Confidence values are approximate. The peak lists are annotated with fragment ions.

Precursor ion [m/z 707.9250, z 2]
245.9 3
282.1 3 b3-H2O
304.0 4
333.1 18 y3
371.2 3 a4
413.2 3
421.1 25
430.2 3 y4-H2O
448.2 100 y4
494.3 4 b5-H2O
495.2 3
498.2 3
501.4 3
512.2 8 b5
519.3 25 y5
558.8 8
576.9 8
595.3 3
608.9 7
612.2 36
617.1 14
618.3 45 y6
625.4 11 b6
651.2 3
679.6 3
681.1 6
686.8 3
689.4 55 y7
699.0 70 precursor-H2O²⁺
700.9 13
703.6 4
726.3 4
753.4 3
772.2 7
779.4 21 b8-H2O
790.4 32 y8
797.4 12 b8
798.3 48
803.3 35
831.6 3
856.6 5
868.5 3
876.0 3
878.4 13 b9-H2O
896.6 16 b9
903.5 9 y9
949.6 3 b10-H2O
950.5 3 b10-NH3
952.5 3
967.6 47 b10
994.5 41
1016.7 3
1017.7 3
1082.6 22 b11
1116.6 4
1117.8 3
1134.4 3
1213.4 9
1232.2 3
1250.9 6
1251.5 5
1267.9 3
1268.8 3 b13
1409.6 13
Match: ISVVLLTAVADSVK, 99%
Calculated mass: 1413.8443 Da | Precursor error: -6.2 ppm | Explained intensity: 59% | Backbone bonds with an ion: 8 of 13 | Source protein: Two component system response regulator (TOL2_C25690, K0NL74) | Protein positions: 79-92 | Measured neutral mass: 1413.835 Da | Order not shown by the fragments: I1-L5, S12-V13

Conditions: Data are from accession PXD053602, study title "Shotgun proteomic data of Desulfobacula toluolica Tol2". Taxonomy: Desulfobacula toluolica Tol2. The study compares proteomes of the sulfate-reducing bacterium Desulfobacula toluolica Tol2 grown on different organic substrates, as part of a comparative proteogenomic analysis of six Desulfobacteraceae members. Soluble proteins were analysed by gel-free shotgun proteomics for each substrate condition. The sample: strain: Tol2; material: cells. Digestion was done with trypsin. Mass spectrometer: Bruker Daltonics amaZon series. Fragments were measured at unit resolution, so match them within 0.5 m/z.